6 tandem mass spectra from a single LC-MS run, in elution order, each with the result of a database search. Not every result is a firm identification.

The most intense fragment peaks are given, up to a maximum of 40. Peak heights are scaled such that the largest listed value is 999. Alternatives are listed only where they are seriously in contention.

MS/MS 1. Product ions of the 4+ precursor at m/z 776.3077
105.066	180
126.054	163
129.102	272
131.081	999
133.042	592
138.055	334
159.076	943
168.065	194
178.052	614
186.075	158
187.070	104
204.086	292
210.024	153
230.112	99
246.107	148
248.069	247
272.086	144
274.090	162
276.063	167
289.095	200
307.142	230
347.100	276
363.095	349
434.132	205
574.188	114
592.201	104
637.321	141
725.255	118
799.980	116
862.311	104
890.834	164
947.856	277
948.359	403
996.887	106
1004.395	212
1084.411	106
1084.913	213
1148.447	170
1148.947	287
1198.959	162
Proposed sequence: SASC[+57.0215]DALTGAC[+57.0215]LNC[+57.0215]QENSKGDHC[+57.0215]EEC[+57.0215]K via the M+1 peak (90%)
Formula: C117H189N39O50S5
Explained intensity: 67%
Peak assignments: 129.102 is y1-H2O; 131.081 is a2; 133.042 is imm(C(cam)); 159.076 is b2; 230.112 is internal TGA; 246.107 is b3; 289.095 is internal GAC[+57.0215]; 307.142 is y2; 347.100 is internal C[+57.0215]DA; 363.095 is internal SC[+57.0215]D; 434.132 is internal ASC[+57.0215]D; 574.188 is b6-H2O; 592.201 is b6; 725.255 is y5; 862.311 is y6; 890.834 is y14++; 947.856 is y15++; 948.359 is y15++ M+1; 1004.395 is y16++; 1084.411 is y17++; 1084.913 is y17++ M+1; 1148.447 is y19++; 1148.947 is y19++ M+1; 1198.959 is y20++

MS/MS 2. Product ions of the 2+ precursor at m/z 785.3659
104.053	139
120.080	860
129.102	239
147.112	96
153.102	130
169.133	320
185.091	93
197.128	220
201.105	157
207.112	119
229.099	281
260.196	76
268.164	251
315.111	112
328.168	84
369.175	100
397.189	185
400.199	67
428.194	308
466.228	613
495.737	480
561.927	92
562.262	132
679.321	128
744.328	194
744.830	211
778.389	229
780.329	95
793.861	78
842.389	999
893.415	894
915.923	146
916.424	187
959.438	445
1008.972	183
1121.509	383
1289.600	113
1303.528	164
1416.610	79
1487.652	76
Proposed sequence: LPGC[+57.0215]PPGVDPMVSFP (75%)
Peak assignments: 104.053 is imm(M); 120.080 is imm(F); 268.164 is b3; 315.111 is internal PGC[+57.0215]; 328.168 is internal PMV; 369.175 is internal PGVD; 400.199 is a4; 428.194 is b4; 466.228 is internal PPGVD; 562.262 is y5-H2O; 679.321 is b7; 778.389 is b8; 893.415 is b9; 1121.509 is b11; 1289.600 is b13-H2O

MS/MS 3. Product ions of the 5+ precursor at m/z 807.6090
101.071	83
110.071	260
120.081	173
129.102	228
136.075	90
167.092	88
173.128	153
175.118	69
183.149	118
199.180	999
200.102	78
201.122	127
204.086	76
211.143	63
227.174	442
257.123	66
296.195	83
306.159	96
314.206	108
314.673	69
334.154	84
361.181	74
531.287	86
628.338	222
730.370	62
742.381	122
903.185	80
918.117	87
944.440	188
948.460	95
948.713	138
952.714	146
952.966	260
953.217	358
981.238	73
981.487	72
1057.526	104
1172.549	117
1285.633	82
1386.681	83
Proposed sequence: ILSIAQAH[+57.0215]SLAFSC[+57.0215]AQLHSFSALHTLDLSDNPGLGER (10%); or ILSIAQAHSLAFSC[+57.0215]AQLH[+57.0215]SFSALHTLDLSDNPGLGER (10%); or ILSIAQAHSLAFSC[+57.0215]AQLHSFSALH[+57.0215]TLDLSDNPGLGER (10%)
Peak assignments for the first candidate: 101.071 is imm(Q); 110.071 is imm(H); 120.081 is imm(F); 173.128 is internal LS-CO; 175.118 is y1; 199.180 is a2; 200.102 is internal AQ; 201.122 is internal LS; 227.174 is b2; 296.195 is b3-H2O; 306.159 is y6-NH3++; 314.206 is b3; 314.673 is y6++; 361.181 is y3; 531.287 is y5; 628.338 is y6; 742.381 is y7; 944.440 is y9; 1057.526 is y10; 1172.549 is y11; 1285.633 is y12; 1386.681 is y13

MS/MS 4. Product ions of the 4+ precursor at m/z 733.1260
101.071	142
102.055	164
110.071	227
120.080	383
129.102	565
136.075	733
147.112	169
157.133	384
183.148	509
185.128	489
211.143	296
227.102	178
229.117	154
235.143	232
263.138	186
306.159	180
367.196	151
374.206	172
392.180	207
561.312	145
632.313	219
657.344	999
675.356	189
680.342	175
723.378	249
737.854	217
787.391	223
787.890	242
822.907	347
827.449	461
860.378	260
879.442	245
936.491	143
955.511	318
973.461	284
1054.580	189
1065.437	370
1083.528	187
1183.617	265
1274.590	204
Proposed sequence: MKINN[+0.9840]EEIVSDPIYVEVQGLPHFTR (40%); or MKIN[+0.9840]NEEIVSDPIYVEVQGLPHFTR (40%)
Peak assignments for the first candidate: 101.071 is imm(Q); 102.055 is imm(E); 110.071 is imm(H); 120.080 is imm(F); 136.075 is imm(Y); 374.206 is internal PIY; 392.180 is internal YVE; 657.344 is y5; 723.378 is y12++; 827.449 is y7; 860.378 is b7; 955.511 is y8; 973.461 is b8; 1054.580 is y9; 1183.617 is y10; 1274.590 is b11

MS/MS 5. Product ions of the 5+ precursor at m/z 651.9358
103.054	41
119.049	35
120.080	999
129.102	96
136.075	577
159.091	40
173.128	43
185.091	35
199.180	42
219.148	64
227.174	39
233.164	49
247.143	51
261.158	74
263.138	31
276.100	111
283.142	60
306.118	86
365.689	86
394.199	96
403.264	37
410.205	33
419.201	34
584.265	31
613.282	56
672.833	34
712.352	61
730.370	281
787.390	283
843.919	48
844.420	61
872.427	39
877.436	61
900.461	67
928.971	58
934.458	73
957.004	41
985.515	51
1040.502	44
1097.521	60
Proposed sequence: none found

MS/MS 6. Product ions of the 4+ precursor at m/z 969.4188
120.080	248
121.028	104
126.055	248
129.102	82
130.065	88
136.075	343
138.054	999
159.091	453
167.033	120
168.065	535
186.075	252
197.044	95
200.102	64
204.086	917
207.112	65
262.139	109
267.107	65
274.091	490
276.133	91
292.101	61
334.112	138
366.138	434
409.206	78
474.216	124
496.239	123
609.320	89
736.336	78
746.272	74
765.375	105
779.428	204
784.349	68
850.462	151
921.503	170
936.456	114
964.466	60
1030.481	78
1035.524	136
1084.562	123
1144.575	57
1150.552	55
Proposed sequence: FQEDTC[+57.0215]YGDAGSAFVIHDEEDDTWYAAGILSFDK via the M+2 peak (90%)
Formula: C172H238N40O61S
Explained intensity: 30%
Peak assignments: 120.080 is imm(F); 129.102 is y1-H2O; 136.075 is imm(Y); 159.091 is imm(W); 200.102 is internal AAG; 262.139 is y2; 276.133 is b2; 409.206 is y3; 496.239 is y4; 609.320 is y5; 779.428 is y7; 850.462 is y8; 921.503 is y9; 1084.562 is y10

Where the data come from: Species: Equus caballus. The sample: material: pregnant mare serum gonadotropin product; product: company A. For digestion, trypsin was used. The peptides were measured on Q Exactive.